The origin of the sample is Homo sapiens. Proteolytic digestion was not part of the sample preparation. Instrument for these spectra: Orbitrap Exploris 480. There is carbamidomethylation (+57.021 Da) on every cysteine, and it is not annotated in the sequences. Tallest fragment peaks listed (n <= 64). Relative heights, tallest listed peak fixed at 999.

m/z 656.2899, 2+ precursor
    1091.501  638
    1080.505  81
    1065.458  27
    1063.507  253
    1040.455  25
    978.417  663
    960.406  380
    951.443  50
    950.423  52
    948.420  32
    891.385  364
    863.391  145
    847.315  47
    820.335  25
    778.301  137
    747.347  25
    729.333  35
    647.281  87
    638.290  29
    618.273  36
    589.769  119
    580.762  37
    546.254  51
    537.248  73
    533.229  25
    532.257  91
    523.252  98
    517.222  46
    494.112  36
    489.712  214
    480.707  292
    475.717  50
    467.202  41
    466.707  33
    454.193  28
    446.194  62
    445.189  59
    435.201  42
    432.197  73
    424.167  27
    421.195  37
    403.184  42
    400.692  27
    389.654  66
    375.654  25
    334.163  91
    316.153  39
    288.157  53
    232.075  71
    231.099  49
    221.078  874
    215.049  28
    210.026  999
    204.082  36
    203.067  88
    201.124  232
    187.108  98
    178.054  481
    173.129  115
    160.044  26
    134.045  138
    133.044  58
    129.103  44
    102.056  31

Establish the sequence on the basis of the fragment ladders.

The precursor m/z of 656.2899 at charge 2+ translates to a neutral mass of 1310.565 Da.

y ions in order from the C-terminus, measured from water plus a proton (19.018):
y1 134.045: +115.027 = D
y2 221.078: +87.033 = S
y3 334.163: +113.085 = L/I
y4 421.195: +87.032 = S
y? 1080.505: +659.310 = an unresolved gap
From the last y ion to the whole peptide (MH+): 231.07 = a gap, perhaps A + C(+57.02)

In the b series, reading runs from the N-terminus and begins at a proton (1.007):
b2 232.075: +231.068 = a gap, perhaps A + C(+57.02)
b4 517.222: +285.147 = a gap, perhaps E + R, or V + W
b5 618.273: +101.051 = T
b6 778.301: +160.028 = C(+57.02)
b7 891.385: +113.084 = L/I
b8 978.417: +87.032 = S
b9 1091.501: +113.084 = L/I
Beyond the last b ion, up to the whole peptide (MH+, less water): 202.06 = a gap, perhaps A + M, or D + S

Reading, N- to C-terminus: [231.068 Da][285.147 Da]TCLSLSD (unresolved stretches are given as masses). L = Leu or Ile.

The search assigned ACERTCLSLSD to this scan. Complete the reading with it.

The gap of 231.068 is AC(+57.02), calculated 231.068.
The gap of 285.147 is ER, calculated 285.144.
Calculated mass 1310.559 Da; observed 1310.565 Da.

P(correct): 99%
Ion assignments: 134.045 y1 | 221.078 y2 | 334.163 y3 | 421.195 y4 | 1080.505 y9 | 232.075 b2 | 517.222 b4 | 618.273 b5 | 778.301 b6 | 389.654 b6++ | 891.385 b7 | 446.194 b7++ | 978.417 b8 | 489.712 b8++ | 1091.501 b9 | 546.254 b9++ | 589.769 b10++ | 203.067 y2-H2O | 316.153 y3-H2O | 403.184 y4-H2O | 960.406 b8-H2O | 480.707 b8-H2O++ | 537.248 b9-H2O++ | 580.762 b10-H2O++ | 204.082 a2 | 863.391 a7 | 950.423 a8 | 1063.507 a9 | 647.281 precursor-H2O++ | 173.129 internal LS-CO | 201.124 internal LS | 288.157 internal SLS | 102.056 Imm-E | 133.044 Imm-C(cam)